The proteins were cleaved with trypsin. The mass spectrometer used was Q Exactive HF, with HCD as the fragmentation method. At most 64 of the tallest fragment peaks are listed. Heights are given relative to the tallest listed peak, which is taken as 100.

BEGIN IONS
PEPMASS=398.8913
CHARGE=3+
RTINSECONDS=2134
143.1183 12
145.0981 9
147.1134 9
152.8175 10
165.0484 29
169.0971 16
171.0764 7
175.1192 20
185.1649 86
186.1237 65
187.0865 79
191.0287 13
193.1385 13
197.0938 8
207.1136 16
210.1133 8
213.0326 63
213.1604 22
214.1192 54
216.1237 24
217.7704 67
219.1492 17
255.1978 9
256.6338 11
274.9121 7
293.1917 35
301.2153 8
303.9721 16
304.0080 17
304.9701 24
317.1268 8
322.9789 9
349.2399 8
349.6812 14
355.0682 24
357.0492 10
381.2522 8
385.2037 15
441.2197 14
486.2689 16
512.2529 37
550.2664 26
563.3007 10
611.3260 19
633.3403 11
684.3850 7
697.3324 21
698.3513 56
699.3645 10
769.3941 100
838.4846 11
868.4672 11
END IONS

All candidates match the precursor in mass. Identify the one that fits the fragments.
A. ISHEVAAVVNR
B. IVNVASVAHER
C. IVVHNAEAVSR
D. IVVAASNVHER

B: IVNVASVAHER. Matching the b and y ions to the spectrum gives 1 for A, 11 for B, 2 for C and 3 for D.

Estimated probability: 0.99
Fragment matches: 175.1192 is y1 | 185.1649 is a2 | 213.1604 is b2 | 256.6338 is y4 2+ | 349.6812 is y6 2+ | 385.2037 is y7 2+ | 441.2197 is y3 | 512.2529 is y4 | 611.3260 is y5 | 698.3513 is y6 | 769.3941 is y7 | 868.4672 is y8